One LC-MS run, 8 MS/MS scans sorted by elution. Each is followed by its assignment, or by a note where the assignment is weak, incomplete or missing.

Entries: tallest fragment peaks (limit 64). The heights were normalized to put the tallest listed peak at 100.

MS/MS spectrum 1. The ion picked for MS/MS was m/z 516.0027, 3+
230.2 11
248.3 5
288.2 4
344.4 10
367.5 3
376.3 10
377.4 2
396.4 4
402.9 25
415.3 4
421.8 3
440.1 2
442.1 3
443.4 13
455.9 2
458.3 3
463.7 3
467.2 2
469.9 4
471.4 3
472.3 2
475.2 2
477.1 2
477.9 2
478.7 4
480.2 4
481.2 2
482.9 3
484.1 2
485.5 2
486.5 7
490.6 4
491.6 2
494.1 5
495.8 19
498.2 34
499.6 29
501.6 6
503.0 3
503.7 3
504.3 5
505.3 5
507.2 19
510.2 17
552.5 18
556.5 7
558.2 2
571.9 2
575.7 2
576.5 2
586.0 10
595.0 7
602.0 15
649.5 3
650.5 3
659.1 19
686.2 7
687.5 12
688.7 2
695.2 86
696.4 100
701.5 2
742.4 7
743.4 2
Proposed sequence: [TMT6plex]-NVLGEAK[TMT6plex]K[TMT6plex] (confidence 99%)
Modified residues: a TMT 6/10/11-plex tag on the N-terminus, a TMT 6/10/11-plex tag on K7 and a TMT 6/10/11-plex tag on K8; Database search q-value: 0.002; Taxon: Staphylococcus aureus; Precursor neutral mass: 1544.986 Da
What each peak is:
| m/z | ion |
|---|---|
| 402.9 | y3++ |
| 495.8 | y5++ |
| 552.5 | y6++ |
| 510.2 | p-H2O+++ |
| 602.0 | y7++ |
| 443.4 | b2 |
| 376.3 | y1 |
| 344.4 | b1 |
| 586.0 | b7++ |
| 742.4 | b5 |
| 556.5 | b3 |
| 743.4 | b5 iso1 |
| 377.4 | y1 iso1 |

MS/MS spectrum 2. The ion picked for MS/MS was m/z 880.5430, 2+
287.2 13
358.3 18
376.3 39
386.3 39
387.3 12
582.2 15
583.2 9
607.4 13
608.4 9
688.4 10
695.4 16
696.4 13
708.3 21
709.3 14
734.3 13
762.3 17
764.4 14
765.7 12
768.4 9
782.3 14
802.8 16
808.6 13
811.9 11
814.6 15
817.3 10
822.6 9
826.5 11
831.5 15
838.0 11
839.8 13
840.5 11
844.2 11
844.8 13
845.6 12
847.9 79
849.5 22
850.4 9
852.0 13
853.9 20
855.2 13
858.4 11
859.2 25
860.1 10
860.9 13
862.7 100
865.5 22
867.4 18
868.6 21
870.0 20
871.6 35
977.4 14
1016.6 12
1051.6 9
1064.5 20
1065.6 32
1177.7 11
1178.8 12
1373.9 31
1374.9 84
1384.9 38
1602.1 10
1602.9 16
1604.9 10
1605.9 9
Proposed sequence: [TMT6plex]-GVPVISVK[Acetyl]TSGSK[TMT6plex] at M+1 (confidence 99%)
Modified residues: a TMT 6/10/11-plex tag on the N-terminus, acetylation on K8 and a TMT 6/10/11-plex tag on K13; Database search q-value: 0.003; Taxon: Homo sapiens; Precursor neutral mass: 1759.071 Da (M+1 peak)
What each peak is:
| m/z | ion |
|---|---|
| 386.3 | b2 |
| 376.3 | y1 |
| 1373.9 | y11 |
| 708.3 | y5 |
| 1064.5 | y8 |
| 358.3 | a2 or y1-H2O |
| 695.4 | b5 |
| 582.2 | b4 |
| 977.4 | y7 |
| 782.3 | b6 |
| 764.4 | b6-H2O |
| 287.2 | b1 |
| 607.4 | y4 |
| 387.3 | b2 iso1 |
| 1177.7 | y9 |
| 1051.6 | b8 |

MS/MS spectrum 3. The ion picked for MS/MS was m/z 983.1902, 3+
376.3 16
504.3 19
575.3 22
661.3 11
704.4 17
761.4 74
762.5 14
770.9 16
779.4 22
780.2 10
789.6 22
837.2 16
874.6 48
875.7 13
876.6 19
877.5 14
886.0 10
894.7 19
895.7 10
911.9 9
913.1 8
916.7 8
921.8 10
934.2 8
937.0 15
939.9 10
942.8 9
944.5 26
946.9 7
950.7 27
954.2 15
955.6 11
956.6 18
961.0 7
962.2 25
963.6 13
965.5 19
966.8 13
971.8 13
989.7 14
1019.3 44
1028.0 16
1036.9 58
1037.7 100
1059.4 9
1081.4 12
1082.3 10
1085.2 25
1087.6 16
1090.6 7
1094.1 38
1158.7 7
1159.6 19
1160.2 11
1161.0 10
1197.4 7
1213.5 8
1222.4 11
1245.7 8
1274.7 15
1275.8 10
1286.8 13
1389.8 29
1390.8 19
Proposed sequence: [TMT6plex]-NGFIQSLK[Acetyl]DDPSQSANVLGEAQK[TMT6plex] at M+1 (confidence 55%); [TMT6plex]-NGFIQSLK[Acetyl]DDPSQ[Deamidated]SANVLGEAQK[TMT6plex] (confidence 25%); [TMT6plex]-N[Deamidated]GFIQSLK[Acetyl]DDPSQSANVLGEAQK[TMT6plex] (confidence 15%)
A deamidated peptide is hard to tell from a heavier isotope of the unmodified one.
Taxon: Staphylococcus aureus; Precursor neutral mass: 2946.549 Da (M+1 peak)
What each peak is (top candidate):
| m/z | ion |
|---|---|
| 761.4 | y5 |
| 1036.9 | b17++ |
| 874.6 | y6 |
| 1389.8 | b10 |
| 575.3 | y3 |
| 779.4 | y13++ |
| 894.7 | y15++ or b14++ |
| 1159.6 | b8 |
| 876.6 | b6 |
| 1390.8 | b10 iso1 |
| 504.3 | y2 |
| 704.4 | y4 |
| 837.2 | y14++ |
| 376.3 | y1 |
| 1087.6 | y8 |
| 1274.7 | b9 |
| 762.5 | y5 iso1 |
| 875.7 | y6 iso1 |
| 1222.4 | b21++ |
| 661.3 | b4 |
| 955.6 | y7-H2O |
| 1275.8 | b9 iso1 |
| 1245.7 | y10 |
| 1158.7 | y9 |

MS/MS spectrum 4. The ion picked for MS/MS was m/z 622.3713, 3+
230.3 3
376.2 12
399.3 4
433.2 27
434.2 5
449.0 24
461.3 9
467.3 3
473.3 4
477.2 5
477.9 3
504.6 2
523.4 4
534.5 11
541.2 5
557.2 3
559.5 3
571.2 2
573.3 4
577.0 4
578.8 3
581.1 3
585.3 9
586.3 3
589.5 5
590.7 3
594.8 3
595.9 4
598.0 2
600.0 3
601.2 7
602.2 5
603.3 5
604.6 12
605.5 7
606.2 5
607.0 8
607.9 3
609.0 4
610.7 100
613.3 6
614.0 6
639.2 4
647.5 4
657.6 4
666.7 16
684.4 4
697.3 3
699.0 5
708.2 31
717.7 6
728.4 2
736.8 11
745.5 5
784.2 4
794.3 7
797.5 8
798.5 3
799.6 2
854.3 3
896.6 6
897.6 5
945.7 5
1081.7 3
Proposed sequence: [TMT6plex]-PMILLVGQYSTGK[TMT6plex] (confidence 99%)
Modified residues: a TMT 6/10/11-plex tag on the N-terminus and a TMT 6/10/11-plex tag on K13; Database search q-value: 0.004; Taxon: Homo sapiens; Precursor neutral mass: 1864.092 Da
What each peak is:
| m/z | ion |
|---|---|
| 708.2 | b11-H2O++ |
| 433.2 | y2 |
| 449.0 | b6++ |
| 666.7 | b10++ |
| 376.2 | y1 |
| 736.8 | b12-H2O++ or b12-NH3++ |
| 534.5 | y3 |
| 797.5 | b5 |
| 896.6 | b6 |
| 434.2 | y2 iso1 |
| 897.6 | b6 iso1 |
| 684.4 | b4 |
| 798.5 | b5 iso1 |
| 1081.7 | b8 |

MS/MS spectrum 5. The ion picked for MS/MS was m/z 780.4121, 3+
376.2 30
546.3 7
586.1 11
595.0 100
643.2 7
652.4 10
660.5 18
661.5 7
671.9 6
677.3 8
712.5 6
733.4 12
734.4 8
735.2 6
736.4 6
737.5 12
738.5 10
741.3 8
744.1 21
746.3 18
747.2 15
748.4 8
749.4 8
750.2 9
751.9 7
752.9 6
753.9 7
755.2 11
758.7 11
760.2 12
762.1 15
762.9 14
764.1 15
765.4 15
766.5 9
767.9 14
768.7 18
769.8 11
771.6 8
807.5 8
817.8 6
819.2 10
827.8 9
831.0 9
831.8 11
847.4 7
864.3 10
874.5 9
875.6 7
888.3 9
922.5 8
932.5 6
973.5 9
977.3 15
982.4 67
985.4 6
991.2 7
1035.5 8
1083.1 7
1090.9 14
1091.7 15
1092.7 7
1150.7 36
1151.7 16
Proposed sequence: [TMT6plex]-FMADIDLDPGC[Carbamidomethyl]TLNK[Acetyl]K[TMT6plex] at M+1 (confidence 99%)
Modified residues: a TMT 6/10/11-plex tag on the N-terminus, carbamidomethylation on C11, acetylation on K15 and a TMT 6/10/11-plex tag on K16; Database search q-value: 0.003; Taxon: Homo sapiens; Precursor neutral mass: 2338.214 Da (M+1 peak)
What each peak is:
| m/z | ion |
|---|---|
| 595.0 | y8++ |
| 982.4 | b15++ |
| 1150.7 | b8 |
| 376.2 | y1 |
| 660.5 | y3 |
| 1151.7 | b8 iso1 |
| 1091.7 | y7 |
| 652.4 | y9++ |
| 831.0 | b13-H2O++ |
| 874.5 | y5 |
| 807.5 | b5 |
| 1035.5 | b7 |
| 922.5 | b6 |
| 661.5 | y3 iso1 |
| 1092.7 | y7 iso1 |

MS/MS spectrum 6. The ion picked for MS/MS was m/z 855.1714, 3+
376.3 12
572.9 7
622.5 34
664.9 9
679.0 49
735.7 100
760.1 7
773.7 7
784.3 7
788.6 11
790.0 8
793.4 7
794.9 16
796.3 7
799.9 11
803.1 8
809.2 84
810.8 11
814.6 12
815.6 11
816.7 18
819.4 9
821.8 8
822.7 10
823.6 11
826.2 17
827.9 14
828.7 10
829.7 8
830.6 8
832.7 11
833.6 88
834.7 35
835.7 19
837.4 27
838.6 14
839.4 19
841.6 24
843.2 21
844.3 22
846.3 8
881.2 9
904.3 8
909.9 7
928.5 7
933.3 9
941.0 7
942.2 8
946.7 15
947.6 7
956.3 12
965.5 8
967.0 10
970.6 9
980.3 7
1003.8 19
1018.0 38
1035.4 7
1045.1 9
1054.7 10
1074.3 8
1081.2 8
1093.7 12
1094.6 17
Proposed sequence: [TMT6plex]-HLANHDVQVILFLPNFVK[TMT6plex] at M+1 (confidence 95%)
Modified residues: a TMT 6/10/11-plex tag on the N-terminus and a TMT 6/10/11-plex tag on K18; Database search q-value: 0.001; Taxon: Homo sapiens; Precursor neutral mass: 2562.492 Da (M+1 peak)
What each peak is:
| m/z | ion |
|---|---|
| 735.7 | b11++ |
| 833.6 | y5 |
| 809.2 | b12++ |
| 679.0 | b10++ |
| 834.7 | y5 iso1 |
| 622.5 | y3 |
| 946.7 | y6 |
| 376.3 | y1 |
| 1093.7 | y7 |
| 823.6 | y12++ |
| 881.2 | y13++ |
| 572.9 | b8++ |
| 947.6 | y6 iso1 |

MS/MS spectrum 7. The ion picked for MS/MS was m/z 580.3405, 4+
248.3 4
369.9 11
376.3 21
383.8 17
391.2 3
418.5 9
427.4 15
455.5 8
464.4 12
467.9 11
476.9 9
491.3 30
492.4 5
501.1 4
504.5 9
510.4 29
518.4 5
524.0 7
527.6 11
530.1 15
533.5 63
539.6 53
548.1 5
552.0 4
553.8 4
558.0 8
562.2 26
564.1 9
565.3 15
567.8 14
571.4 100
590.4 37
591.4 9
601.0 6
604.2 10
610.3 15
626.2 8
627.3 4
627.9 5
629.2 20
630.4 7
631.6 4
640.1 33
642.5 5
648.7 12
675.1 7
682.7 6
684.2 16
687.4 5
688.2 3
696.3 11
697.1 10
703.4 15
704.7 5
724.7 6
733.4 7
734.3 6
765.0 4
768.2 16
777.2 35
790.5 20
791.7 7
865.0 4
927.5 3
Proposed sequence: [TMT6plex]-WNVHSVLNVLHSLVDK[TMT6plex] (confidence 99%)
Modified residues: a TMT 6/10/11-plex tag on the N-terminus and a TMT 6/10/11-plex tag on K16; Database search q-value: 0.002; Taxon: Homo sapiens; Precursor neutral mass: 2317.333 Da
What each peak is:
| m/z | ion |
|---|---|
| 533.5 | b7++ |
| 539.6 | b12+++ |
| 590.4 | y3 |
| 777.2 | y12++ |
| 640.1 | b9++ |
| 491.3 | y2 |
| 376.3 | y1 |
| 629.2 | b3 or y15-H2O+++ |
| 790.5 | y5 |
| 383.8 | b4++ |
| 684.2 | y10++ |
| 427.4 | b5++ |
| 610.3 | b14+++ |
| 703.4 | y4 |
| 530.1 | b2 |
| 464.4 | y6++ |
| 648.7 | b15+++ |
| 696.3 | b10++ |
| 591.4 | y3 iso1 |
| 476.9 | b6++ |
| 564.1 | y13+++ |
| 733.4 | y11++ |
| 492.4 | y2 iso1 |
| 865.0 | b13++ |
| 765.0 | b11++ |
| 927.5 | y6 |

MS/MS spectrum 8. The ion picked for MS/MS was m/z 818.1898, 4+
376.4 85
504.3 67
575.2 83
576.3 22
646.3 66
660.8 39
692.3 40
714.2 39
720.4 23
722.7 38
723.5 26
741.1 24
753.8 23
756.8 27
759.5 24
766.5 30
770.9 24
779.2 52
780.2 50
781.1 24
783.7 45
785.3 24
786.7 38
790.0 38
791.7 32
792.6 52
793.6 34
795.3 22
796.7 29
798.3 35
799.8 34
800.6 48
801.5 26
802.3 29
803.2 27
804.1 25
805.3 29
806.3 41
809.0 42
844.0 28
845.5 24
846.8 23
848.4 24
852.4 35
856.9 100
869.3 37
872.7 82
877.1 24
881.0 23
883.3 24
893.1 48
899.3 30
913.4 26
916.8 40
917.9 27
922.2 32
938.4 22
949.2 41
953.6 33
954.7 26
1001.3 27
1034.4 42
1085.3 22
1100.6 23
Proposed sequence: [TMT6plex]-EK[Acetyl]YC[Carbamidomethyl]TFNDDIQGTAAVALAGLLAAQK[TMT6plex] at M+1 (confidence 98%)
Modified residues: a TMT 6/10/11-plex tag on the N-terminus, acetylation on K2, carbamidomethylation on C4 and a TMT 6/10/11-plex tag on K26; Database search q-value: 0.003; Taxon: Homo sapiens; Precursor neutral mass: 3268.730 Da (M+1 peak)
What each peak is:
| m/z | ion |
|---|---|
| 856.9 | y16++ |
| 376.4 | y1 |
| 575.2 | y3 |
| 872.7 | y6 |
| 504.3 | y2 |
| 646.3 | y4 |
| 792.6 | y15++ |
| 692.3 | b3 |
| 852.4 | b4 |
| 953.6 | b5 |
| 922.2 | b13++ |
| 913.4 | y17++ or b13-H2O++ |
| 759.5 | y5 |
| 1100.6 | b6 |
| 576.3 | y3 iso1 |
| 1085.3 | y20++ |

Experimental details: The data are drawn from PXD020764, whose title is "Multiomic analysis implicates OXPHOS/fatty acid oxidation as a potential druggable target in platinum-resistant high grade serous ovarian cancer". The sample is from Homo sapiens. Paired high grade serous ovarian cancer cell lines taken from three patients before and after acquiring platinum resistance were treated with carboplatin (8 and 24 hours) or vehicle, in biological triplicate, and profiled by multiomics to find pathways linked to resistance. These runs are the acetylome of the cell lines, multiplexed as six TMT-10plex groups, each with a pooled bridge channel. Cell lysates digested, acetyl-lysine peptides enriched with an antibody, TMT-10plex labelled with a pooled bridge channel, analysed by LC-MS/MS on an Orbitrap Fusion. Experimental condition: material: cells; health: high grade serous ovarian cancer; extract: acetyl-lysine peptide enrichment (acetylome); multiplexed conditions: cell line pairs (platinum-sensitive and resistant), carboplatin 8 h, 24 h or vehicle, plus bridge channel. The digesting enzyme was trypsin. Mass spectrometer: Orbitrap Fusion. Fragmentation method: CID. Expect fragment mass errors of up to 0.5 m/z.